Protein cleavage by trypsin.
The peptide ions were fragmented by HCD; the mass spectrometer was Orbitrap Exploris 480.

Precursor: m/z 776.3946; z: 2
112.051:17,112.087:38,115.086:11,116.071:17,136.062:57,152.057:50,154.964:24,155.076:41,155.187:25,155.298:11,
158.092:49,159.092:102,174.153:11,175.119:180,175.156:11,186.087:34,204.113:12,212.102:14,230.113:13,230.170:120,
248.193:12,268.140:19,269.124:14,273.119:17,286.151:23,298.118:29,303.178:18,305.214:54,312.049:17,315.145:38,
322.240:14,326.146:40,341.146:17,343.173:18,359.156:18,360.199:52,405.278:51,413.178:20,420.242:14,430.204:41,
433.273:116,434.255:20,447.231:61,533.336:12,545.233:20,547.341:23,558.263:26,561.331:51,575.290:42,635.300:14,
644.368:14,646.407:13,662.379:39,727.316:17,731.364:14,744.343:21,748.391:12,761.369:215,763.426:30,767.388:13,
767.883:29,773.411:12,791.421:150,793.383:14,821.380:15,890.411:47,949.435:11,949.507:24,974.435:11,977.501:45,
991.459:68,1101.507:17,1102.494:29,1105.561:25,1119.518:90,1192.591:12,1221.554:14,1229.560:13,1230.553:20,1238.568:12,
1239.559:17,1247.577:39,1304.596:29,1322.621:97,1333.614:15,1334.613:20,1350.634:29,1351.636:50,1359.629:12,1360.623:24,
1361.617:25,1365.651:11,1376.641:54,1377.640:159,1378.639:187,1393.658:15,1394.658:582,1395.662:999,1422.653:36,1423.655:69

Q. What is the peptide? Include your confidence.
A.
  [+304.2071]-QQTEWQSGQR 99%

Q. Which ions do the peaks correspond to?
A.
mz,ion
112.087,imm R-NH3
158.092,y1-NH3
159.092,imm W
175.119,y1
273.119,QSG internal
286.151,y2-NH3
303.178,y2
305.214,intact tag
341.146,QTE-H2O internal
343.173,y3-NH3
359.156,QTE internal
360.199,y3
405.278,a1
430.204,y4-NH3
433.273,b1
447.231,y4
533.336,a2
545.233,QTEW internal
558.263,y5-NH3
561.331,b2
575.290,y5
644.368,b3-H2O
662.379,b3
744.343,y6-NH3
761.369,y6
763.426,a4
767.388,precursor-H2O^2
767.883,precursor-NH3^2
773.411,b4-H2O
791.421,b4
890.411,y7
949.507,a5
974.435,y8-NH3
977.501,b5
991.459,y8
1101.507,y9-H2O
1102.494,y9-NH3
1105.561,b6
1119.518,y9
1192.591,b7

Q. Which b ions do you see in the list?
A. b1, b2, b3, b4, b5, b6 and b7.